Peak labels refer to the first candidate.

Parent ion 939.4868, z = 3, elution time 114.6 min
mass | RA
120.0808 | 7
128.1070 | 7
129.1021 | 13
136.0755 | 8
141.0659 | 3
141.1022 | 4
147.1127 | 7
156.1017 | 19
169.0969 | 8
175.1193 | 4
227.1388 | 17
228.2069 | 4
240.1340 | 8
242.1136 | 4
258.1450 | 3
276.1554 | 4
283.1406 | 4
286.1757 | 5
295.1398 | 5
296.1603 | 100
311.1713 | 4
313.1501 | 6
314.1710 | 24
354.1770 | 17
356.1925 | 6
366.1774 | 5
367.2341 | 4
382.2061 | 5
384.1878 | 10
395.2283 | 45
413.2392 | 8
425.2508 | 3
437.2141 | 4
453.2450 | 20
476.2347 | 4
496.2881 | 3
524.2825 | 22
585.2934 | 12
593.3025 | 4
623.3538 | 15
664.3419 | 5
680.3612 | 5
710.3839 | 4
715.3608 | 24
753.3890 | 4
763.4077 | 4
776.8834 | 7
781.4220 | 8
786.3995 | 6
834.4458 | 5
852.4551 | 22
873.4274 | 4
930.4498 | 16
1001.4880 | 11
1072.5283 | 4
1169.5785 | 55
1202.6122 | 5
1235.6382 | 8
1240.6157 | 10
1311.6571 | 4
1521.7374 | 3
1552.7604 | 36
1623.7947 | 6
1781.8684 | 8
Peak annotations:
- y1 +K, 147.11
- y2 +E, 276.16
- y4 +AE, 476.23
- y7 +PAA, 715.36
- y8 +A, 786.40
- y9 +S, 873.43
- y9++, 437.21
- y10 +G, 930.45
- y11 +A, 1001.49
- y12 +A, 1072.53
- y13 +P, 1169.58
- y13++, 585.29
- y14 +A, 1240.62
- y15 +A, 1311.66
- y18 +PGS, 1552.76
- y18++, 776.88
- y19 +A, 1623.79
- y21 +SA, 1781.87
- y29++, 1202.61
- b1 +[+42.0106]-L, 156.10
- b2 +A, 227.14
- b3 +S, 314.17
- b4 +V, 413.24
- y1-H2O, 129.10
- y2-H2O, 258.15
- b3-H2O, 296.16
- b4-H2O, 395.23
- a1, 128.11
- a3, 286.18
- internal PA-CO, 141.10
- internal PA, 169.10
- internal AAP, 240.13
- internal PGS, 242.11
- internal PAGG, 283.14
- internal AAPA, 311.17
- internal APGS, 313.15
- internal PAGGA, 354.18
- internal PGSAA, 384.19
- internal PAGGAV, 453.25
Proposed peptide: [+42.0106]-LASVPAGGAVAVSAAPGSAAPAAGSAPAAAEEK
Confidence: 90%
Formula: C121H198N34O43
Error: +1.2 ppm
Neutral mass: 2815.439 Da
Residues whose order the peaks leave open: P5-V12, S13-A14, P16-S18, P27-A29, A30-E31

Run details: Sample source (organism): Homo sapiens. Sample details: strain: MOLM-14; material: cells; genotype: NRAS G12C; extract: multiplexed kinase inhibitor bead enrichment. Proteins were digested with trypsin. The spectra come from Q Exactive HF, and fragmentation was by HCD.